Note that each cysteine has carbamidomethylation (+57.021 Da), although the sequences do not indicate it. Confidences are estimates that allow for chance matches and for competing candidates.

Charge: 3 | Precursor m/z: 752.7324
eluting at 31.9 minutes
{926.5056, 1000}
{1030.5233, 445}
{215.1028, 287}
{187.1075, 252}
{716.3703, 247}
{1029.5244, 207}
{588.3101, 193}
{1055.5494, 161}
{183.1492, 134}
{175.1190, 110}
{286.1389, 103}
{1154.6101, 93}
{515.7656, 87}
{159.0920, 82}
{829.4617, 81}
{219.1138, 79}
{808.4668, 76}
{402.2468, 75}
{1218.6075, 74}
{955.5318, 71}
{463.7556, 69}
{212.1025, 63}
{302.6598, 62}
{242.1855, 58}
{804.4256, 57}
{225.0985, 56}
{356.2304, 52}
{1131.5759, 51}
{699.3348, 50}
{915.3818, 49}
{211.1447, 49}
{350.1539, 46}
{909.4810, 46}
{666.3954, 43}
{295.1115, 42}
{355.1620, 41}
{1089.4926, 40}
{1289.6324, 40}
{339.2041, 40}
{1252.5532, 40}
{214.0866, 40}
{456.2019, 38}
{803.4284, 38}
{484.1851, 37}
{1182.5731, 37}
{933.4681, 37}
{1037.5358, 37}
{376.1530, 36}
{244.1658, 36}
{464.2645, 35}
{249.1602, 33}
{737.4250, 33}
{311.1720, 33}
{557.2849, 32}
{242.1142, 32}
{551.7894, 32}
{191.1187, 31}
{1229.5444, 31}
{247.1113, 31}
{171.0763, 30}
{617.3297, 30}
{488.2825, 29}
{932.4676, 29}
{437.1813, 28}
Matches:
  LKNPNVAAFM[Oxidation]VEPIQGEAGVR (99%)
PTMs: oxidation on M10
Chemical formula: C99H162N28O30S
Precursor mass error: +0.9 ppm
Share of listed intensity explained: 54%
Source protein: Ornithine aminotransferase (EmuJ_001032200, U6I0U1)
Residues: 191-211
Organism: Echinococcus multilocularis
Order not shown by the fragments: L1-K2, P4-V6, G16-E17, A18-V20
Peaks accounted for:
{926.5056, 1000} y9
{1030.5233, 445} ?
{215.1028, 287} ?
{187.1075, 252} ?
{716.3703, 247} y7
{1029.5244, 207} ?
{588.3101, 193} y6
{1055.5494, 161} y10
{183.1492, 134} int(PI-CO)
{175.1190, 110} y1
{286.1389, 103} ?
{1154.6101, 93} y11
{515.7656, 87} ?
{159.0920, 82} ?
{829.4617, 81} y8
{219.1138, 79} int(AF)
{808.4668, 76} b8
{402.2468, 75} y4
{1218.6075, 74} ?
{955.5318, 71} b9
{463.7556, 69} y9++
{212.1025, 63} int(NP)
{302.6598, 62} ?
{242.1855, 58} b2
{804.4256, 57} ?
{225.0985, 56} ?
{356.2304, 52} b3
{1131.5759, 51} ?
{699.3348, 50} y7-NH3
{915.3818, 49} ?
{211.1447, 49} int(PI)
{350.1539, 46} ?
{909.4810, 46} y9-NH3
{666.3954, 43} b6
{295.1115, 42} int(FM[Oxidation])
{355.1620, 41} ?
{1089.4926, 40} ?
{1289.6324, 40} ?
{339.2041, 40} b3-NH3
{1252.5532, 40} ?
{214.0866, 40} ?
{456.2019, 38} ?
{803.4284, 38} ?
{484.1851, 37} ?
{1182.5731, 37} ?
{933.4681, 37} ?
{1037.5358, 37} y10-H2O
{376.1530, 36} int(M[Oxidation]VE)
{244.1658, 36} ?
{464.2645, 35} ?
{249.1602, 33} ?
{737.4250, 33} b7
{311.1720, 33} int(PNV)
{557.2849, 32} ?
{242.1142, 32} ?
{551.7894, 32} b10++
{191.1187, 31} int(AF-CO)
{1229.5444, 31} ?
{247.1113, 31} int(M[Oxidation]V)
{171.0763, 30} ?
{617.3297, 30} ?
{488.2825, 29} ?
{932.4676, 29} ?
{437.1813, 28} ?
Likely co-fragmented peptide: DVASTPESVEEALR (2+, m/z 751.87): b2 215.1028; b3 286.1389; y4 488.2825; y5 617.3297; y7 803.4284; y8 932.4676; y9 1029.5244

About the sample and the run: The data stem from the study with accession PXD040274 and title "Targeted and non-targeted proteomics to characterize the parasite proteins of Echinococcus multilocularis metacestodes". The sample originates from Echinococcus multilocularis. Recorded for this sample: material: metacestode vesicle tissue; method: nanoLC C18, Q Exactive, data-dependent label-free. Enzyme: trypsin. Precursor fragmentation: HCD.